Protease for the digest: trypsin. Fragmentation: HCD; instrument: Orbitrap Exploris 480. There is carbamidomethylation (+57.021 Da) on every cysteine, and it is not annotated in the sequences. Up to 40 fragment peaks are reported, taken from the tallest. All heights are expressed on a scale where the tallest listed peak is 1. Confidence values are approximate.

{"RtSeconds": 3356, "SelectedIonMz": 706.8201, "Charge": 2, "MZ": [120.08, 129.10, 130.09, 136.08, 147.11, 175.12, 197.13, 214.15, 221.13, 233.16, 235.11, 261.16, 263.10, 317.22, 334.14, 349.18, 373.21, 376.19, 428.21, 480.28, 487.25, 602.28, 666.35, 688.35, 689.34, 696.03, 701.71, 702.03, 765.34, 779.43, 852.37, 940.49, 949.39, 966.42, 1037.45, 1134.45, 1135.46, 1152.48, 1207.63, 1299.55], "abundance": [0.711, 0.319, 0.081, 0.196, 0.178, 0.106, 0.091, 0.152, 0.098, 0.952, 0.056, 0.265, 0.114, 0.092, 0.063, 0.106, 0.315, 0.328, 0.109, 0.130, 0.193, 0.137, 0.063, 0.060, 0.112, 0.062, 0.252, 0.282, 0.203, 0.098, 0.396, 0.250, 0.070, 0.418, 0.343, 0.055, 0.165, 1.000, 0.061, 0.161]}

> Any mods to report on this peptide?
None to report.

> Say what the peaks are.
147.11 (y1 +K), 1037.45 (y8), 1299.55 (y10 +FD), 261.16 (b2 +IF), 376.19 (b3 +D), 966.42 (b8), 1152.48 (b9 +W), 129.10 (y1-H2O), 130.09 (y1-NH3), 1135.46 (y9-NH3), 233.16 (a2), 235.11 (internal-FD-CO), 263.10 (internal-FD), 120.08 (imm(F))

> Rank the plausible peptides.
IFDMWTGDWNK
Match confidence: confident
Probably co-isolated: QIGTGDKTIANDKLADYGLK, charge 3, m/z 707.71; its peaks: 317.22 (y3), 666.35 (y6), 779.43 (y7), 1207.63 (y11)